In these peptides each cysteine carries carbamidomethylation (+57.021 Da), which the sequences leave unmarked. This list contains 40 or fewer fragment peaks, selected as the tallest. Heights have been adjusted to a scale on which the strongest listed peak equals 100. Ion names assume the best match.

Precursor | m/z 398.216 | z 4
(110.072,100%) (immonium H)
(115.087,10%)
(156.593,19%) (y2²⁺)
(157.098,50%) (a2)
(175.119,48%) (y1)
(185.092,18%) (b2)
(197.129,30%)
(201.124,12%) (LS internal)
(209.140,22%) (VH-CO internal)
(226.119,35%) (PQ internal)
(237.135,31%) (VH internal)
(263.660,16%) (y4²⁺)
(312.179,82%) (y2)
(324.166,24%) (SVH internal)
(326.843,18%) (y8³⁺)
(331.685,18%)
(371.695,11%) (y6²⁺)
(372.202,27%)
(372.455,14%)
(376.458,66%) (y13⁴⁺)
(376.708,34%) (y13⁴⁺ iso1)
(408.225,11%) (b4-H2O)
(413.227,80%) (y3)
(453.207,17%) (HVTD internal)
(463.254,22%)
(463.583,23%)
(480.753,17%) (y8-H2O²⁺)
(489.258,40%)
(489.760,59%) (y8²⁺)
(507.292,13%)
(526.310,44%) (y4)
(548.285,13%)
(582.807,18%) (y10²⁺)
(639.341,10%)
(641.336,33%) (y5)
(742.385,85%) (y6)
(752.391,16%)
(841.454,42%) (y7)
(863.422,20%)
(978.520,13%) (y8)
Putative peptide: SPQLSVHVTDLTHR (99%)
Formula: C68H112N22O22
Share of listed intensity explained: 80%
Bonds covered: 11 of 13
From protein: Myeloid cell surface antigen CD33 (CD33, P20138)
Protein positions: 131-144
Residues whose order the peaks leave open: Q3-L4, S5-V6

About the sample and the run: The sample material stems from Homo sapiens. Protease: trypsin. Fragmentation method: HCD.